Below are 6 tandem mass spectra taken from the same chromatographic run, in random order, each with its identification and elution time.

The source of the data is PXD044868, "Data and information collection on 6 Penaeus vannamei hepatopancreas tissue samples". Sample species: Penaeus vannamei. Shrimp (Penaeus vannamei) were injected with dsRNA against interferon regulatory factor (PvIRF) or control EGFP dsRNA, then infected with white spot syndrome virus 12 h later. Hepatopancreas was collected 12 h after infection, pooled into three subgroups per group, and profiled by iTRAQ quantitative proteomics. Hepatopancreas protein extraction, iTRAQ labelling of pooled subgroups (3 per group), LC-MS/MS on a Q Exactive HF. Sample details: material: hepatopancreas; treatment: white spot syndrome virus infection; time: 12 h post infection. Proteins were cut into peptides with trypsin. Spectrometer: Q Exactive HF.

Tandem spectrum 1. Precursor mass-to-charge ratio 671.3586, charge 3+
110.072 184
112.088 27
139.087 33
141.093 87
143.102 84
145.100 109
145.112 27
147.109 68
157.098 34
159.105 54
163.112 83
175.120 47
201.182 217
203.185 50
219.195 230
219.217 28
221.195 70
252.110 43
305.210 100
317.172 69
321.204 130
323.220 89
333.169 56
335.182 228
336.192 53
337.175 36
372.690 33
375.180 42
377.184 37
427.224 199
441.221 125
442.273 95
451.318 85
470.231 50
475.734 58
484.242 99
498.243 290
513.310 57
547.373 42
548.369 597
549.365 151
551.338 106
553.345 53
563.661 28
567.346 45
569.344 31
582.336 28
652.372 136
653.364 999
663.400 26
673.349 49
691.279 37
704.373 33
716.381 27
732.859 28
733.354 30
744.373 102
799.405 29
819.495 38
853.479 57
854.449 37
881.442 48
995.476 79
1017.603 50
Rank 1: [iTRAQ8plex]-HAC[Carbamidomethyl]AHNPTGVDPK[iTRAQ8plex]
Confidence in the match: 99%
Ion assignments:
451.318: y1
548.369: y2
663.400: y3
819.495: y5
1017.603: y7
442.273: b1
513.310: b2
673.349: b3
337.175: b3^2
744.373: b4
372.690: b4^2
881.442: b5
441.221: b5^2
995.476: b6
498.243: b6^2
732.859: b11^2
716.381: a4
110.072: Imm-H
733.354: b11^2+i
Elution time: 18.4 minutes

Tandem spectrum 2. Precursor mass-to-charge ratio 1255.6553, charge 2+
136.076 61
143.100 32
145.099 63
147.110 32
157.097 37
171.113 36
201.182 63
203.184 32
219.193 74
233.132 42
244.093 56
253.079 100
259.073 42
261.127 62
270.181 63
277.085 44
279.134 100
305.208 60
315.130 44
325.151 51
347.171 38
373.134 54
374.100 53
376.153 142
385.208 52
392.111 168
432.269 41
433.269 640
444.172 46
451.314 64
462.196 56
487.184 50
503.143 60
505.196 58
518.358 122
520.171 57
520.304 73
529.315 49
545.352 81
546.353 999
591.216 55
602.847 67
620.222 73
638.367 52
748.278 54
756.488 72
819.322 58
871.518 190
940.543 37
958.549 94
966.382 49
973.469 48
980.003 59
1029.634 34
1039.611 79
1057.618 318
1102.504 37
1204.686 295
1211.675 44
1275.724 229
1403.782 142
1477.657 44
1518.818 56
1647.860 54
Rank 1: [iTRAQ8plex]-QIPLDSVFAQDEM[Oxidation]IDVIGVT
Confidence in the match: 99%
Ion assignments:
433.269: b1
546.353: b2
756.488: b4
871.518: b5
958.549: b6
1057.618: b7
1204.686: b8
1275.724: b9
1403.782: b10
1518.818: b11
1647.860: b12
940.543: b6-H2O
1039.611: b7-H2O
518.358: a2
157.097: int GV
171.113: int IG
233.132: int M[Oxidation]I-CO
244.093: int QD
259.073: int EM[Oxidation]-H2O
261.127: int M[Oxidation]I
270.181: int VIG
277.085: int EM[Oxidation]
315.130: int AQD
347.171: int FAQ
373.134: int QDE
374.100: int DEM[Oxidation]-H2O
376.153: int M[Oxidation]ID
385.208: int DVIG
392.111: int DEM[Oxidation]
444.172: int AQDE
462.196: int FAQD
505.196: int DEM[Oxidation]I
520.171: int QDEM[Oxidation]
Elution time: 56.0 minutes

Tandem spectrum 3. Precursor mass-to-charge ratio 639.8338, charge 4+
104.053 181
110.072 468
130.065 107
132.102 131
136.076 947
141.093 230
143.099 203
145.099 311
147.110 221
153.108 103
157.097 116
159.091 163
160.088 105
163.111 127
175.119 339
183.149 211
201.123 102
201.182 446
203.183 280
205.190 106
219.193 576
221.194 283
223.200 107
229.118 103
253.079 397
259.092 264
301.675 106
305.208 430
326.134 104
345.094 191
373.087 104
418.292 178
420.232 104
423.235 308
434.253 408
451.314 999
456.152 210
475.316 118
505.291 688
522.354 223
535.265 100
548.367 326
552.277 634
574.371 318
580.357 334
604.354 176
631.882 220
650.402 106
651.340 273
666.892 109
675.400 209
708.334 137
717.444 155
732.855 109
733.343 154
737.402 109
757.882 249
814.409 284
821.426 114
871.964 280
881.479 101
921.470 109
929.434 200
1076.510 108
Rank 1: [iTRAQ8plex]-EAPIK[iTRAQ8plex]N[Deamidated]SMFDYVEFTR
Confidence in the match: 98%
Ion assignments:
175.119: y1
423.235: y3
552.277: y4
651.340: y5
814.409: y6
929.434: y7
1076.510: y8
434.253: b1
505.291: b2
574.371: b5^2
631.882: b6^2
675.400: b7^2
871.964: b10^2
666.892: b7-NH3^2
104.053: Imm-M
136.076: Imm-Y
Elution time: 48.1 minutes

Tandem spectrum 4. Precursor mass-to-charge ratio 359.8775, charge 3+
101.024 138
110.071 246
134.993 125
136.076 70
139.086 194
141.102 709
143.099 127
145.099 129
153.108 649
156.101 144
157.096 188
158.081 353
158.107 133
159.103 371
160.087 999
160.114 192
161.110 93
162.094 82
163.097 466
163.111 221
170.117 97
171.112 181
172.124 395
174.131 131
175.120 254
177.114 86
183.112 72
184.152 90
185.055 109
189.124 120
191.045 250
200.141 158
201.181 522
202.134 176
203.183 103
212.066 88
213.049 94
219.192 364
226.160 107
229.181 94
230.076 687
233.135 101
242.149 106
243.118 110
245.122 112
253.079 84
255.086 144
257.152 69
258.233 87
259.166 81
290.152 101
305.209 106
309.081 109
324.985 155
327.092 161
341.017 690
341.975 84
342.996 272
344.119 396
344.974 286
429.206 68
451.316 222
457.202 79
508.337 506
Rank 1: DNNLLGK[iTRAQ8plex]
Confidence in the match: 95%
Ion assignments:
451.316: y1
226.160: y1^2
508.337: y2
230.076: b2
344.119: b3
457.202: b4
212.066: b2-H2O
213.049: b2-NH3
327.092: b3-NH3
429.206: a4
305.209: cleaved tag
Elution time: 29.1 minutes

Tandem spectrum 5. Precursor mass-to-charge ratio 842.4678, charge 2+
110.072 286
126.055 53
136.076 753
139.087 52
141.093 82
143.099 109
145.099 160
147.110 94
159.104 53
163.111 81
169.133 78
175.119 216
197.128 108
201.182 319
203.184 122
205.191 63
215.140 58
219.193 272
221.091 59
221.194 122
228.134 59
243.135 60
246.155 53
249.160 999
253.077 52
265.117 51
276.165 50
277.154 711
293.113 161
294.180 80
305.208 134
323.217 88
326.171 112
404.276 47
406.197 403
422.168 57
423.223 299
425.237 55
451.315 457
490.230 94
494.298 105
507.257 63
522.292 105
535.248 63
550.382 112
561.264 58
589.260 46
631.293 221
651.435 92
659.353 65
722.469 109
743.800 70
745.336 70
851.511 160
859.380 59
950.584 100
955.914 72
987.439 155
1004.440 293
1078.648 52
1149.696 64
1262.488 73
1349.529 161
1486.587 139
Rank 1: YGSNLAQVEATVK[iTRAQ8plex]
Confidence in the match: 99%
Ion assignments:
451.315: y1
550.382: y2
651.435: y3
722.469: y4
851.511: y5
950.584: y6
1078.648: y7
1149.696: y8
221.091: b2
422.168: b4
535.248: b5
589.260: b6-NH3
507.257: a5
136.076: Imm-Y
Elution time: 36.1 minutes

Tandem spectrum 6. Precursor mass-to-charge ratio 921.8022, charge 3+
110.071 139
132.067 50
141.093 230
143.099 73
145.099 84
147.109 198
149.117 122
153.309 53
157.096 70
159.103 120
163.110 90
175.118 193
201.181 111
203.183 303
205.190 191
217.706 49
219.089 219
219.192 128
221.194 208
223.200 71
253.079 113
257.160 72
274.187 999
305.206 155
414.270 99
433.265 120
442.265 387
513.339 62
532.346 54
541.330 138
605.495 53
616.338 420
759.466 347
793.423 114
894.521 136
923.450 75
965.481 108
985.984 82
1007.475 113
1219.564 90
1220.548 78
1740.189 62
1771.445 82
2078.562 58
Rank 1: [iTRAQ8plex]-HVHDGDFK[iTRAQ8plex]PDFEN[Deamidated]QVDVR
Confidence in the match: 95%
Ion assignments:
175.118: y1
274.187: y2
616.338: y5
1007.475: y8
1219.564: y10
985.984: y14^2
442.265: b1
541.330: b2
793.423: b4
965.481: b6
257.160: y2-NH3
414.270: a1
513.339: a2
110.071: Imm-H
Elution time: 32.4 minutes